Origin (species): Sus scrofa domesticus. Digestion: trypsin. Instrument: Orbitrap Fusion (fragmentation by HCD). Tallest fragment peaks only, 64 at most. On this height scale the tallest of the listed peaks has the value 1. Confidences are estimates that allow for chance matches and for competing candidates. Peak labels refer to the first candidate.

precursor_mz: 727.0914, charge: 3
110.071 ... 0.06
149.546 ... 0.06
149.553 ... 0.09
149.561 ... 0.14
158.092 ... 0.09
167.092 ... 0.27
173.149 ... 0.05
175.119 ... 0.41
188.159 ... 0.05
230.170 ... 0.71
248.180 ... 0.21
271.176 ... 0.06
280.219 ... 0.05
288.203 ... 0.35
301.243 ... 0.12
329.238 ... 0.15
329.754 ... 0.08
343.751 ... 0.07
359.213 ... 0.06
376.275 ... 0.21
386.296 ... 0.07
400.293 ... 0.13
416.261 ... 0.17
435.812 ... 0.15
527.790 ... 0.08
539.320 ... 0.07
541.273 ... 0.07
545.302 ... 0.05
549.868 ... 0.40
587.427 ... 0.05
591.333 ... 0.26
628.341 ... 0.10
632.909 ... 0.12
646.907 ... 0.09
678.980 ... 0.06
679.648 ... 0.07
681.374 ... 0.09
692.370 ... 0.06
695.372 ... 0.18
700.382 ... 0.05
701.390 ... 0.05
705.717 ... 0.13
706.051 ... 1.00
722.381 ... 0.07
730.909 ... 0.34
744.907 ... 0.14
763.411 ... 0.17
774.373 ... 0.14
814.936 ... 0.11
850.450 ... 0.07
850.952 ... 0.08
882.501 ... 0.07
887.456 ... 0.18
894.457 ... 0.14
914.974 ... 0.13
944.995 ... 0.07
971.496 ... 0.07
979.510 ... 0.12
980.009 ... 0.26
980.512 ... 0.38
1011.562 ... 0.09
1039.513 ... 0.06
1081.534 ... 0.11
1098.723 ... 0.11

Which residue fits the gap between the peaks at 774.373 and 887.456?
A difference of 113.083 is observed; it matches leucine or isoleucine (L/I), residue mass 113.084.

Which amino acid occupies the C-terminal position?
R = arginine.

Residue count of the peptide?
14 residues long.

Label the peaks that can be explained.
175.119 = y1, 288.203 = y2, 416.261 = y3, 774.373 = y6, 887.456 = y7, 1081.534 = y8, 541.273 = y8^2, 587.427 = b1, 343.751 = b2^2, 400.293 = b3^2, 435.812 = b4^2, 1098.723 = b6, 549.868 = b6^2, 646.907 = b7^2, 882.501 = b11^2, 158.092 = y1-NH3, 271.176 = y2-NH3, 110.071 = H immonium, 230.170 = tag ion

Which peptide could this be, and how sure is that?
1. [+229.1629]-K[+229.1629]VLAIDH[+57.0215]LNEDQLR (0.90)

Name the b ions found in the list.
b1, b2, b3, b4, b6, b7 and b11.

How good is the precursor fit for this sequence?
From the calculated m/z, 727.0915, an error of -0.1 ppm follows.

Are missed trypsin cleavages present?
1, after K1.